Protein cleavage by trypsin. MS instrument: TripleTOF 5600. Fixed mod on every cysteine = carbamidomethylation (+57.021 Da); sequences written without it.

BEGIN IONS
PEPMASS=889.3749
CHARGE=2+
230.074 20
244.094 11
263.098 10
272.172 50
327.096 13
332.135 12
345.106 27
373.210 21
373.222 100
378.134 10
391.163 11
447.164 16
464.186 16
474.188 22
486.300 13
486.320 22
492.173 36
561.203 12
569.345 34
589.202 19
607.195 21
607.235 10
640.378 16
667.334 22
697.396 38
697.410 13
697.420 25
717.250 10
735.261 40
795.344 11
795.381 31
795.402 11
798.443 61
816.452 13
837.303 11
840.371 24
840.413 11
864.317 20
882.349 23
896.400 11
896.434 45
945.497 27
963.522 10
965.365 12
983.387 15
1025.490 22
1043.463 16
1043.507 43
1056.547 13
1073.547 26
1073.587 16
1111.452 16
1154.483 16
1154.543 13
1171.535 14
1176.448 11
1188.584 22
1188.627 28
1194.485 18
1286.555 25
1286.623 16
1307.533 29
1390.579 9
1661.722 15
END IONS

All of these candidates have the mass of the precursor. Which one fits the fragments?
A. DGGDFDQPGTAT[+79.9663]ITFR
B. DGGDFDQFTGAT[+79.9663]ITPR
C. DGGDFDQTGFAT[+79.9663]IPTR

B

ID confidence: fairly high
Not ruled out: DGGDFDQFTGATIT[+79.9663]PR (very low)
Ions assigned (first sequence): b3 230.074; int(DQ) 244.094; y2 272.172; b4-H2O 327.096; b4 345.106; y3 373.222; int(DFD) 378.134; int(FDQ) 391.163; y4 486.300; b5 492.173; y5-H3PO4 569.345; b6 607.195; y6-H3PO4 640.378; y7-H3PO4 697.396; b7-H2O 717.250; b7 735.261; y7 795.381; y8-H3PO4 798.443; prec-H3PO4(2+) 840.371; b8-H2O 864.317; y8 896.434; y9-H3PO4 945.497; b9-H2O 965.365; b9 983.387; y9-H2O 1025.490; y9 1043.507; y10-H3PO4 1073.587; b11 1111.452; y10-NH3 1154.543; y10 1171.535; y11-H3PO4 1188.584; b12-H3PO4 1194.485; y11 1286.555; b13-H3PO4 1307.533